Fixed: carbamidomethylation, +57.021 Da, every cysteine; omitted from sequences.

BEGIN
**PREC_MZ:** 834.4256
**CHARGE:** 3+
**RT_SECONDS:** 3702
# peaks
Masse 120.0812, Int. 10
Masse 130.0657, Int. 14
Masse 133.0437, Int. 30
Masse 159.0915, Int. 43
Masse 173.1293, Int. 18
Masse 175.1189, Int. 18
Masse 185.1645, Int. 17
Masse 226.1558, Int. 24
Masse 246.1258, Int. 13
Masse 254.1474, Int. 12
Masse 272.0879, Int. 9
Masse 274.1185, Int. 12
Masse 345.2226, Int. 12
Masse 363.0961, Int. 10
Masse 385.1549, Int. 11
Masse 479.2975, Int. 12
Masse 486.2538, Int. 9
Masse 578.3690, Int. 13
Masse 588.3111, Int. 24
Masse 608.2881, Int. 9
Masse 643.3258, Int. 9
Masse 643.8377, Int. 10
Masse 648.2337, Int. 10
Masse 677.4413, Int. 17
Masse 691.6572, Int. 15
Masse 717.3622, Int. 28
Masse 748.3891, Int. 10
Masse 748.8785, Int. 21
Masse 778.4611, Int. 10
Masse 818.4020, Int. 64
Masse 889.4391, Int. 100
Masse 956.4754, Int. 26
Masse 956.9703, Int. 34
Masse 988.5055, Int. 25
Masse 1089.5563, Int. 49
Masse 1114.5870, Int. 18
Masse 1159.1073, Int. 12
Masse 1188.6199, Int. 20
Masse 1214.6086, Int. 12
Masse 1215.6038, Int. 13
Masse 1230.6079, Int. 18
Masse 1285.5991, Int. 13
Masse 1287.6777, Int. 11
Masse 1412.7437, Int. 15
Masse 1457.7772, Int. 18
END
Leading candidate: WSEFDAPKPGVVVTVATEQDVAR (prob. 0.99)
Elemental formula: C112H173N29O36
Calculated monoisotopic mass: 2500.2598 Da
Intensity explained: 61%
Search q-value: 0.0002
Source protein: DNA, SC001 (AO090001000617, Q2UMU8)
Position in protein: 50-72
Protein's organism: Aspergillus oryzae
Precursor neutral mass: 2500.255 Da
Peak labels: 889.4391 y8, 818.4020 y7, 1089.5563 y10, 159.0915 Imm-W, 717.3622 y6, 988.5055 y9, 226.1558 int(PK), 588.3111 y5, 748.8785 b14-NH3^2, 1188.6199 y11, 175.1189 y1, 1114.5870 y21^2, 1412.7437 b13, 578.3690 int(PKPGVV), 246.1258 a2, 479.2975 int(PKPGV), 274.1185 b2, 345.2226 y3, 385.1549 b3-H2O, 1287.6777 y12, 120.0812 Imm-F, 748.3891 b14-H2O^2

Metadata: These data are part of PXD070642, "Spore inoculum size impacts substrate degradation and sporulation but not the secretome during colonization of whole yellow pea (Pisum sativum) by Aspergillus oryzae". The study covers Lathyrus oleraceus and Aspergillus oryzae RIB40. The sample: material: aqueous extract of colonized pea; time: 7 days; medium: whole yellow pea (solid-state fermentation). Peptides were produced with trypsin as the protease. Instrument used: Orbitrap Exploris 480.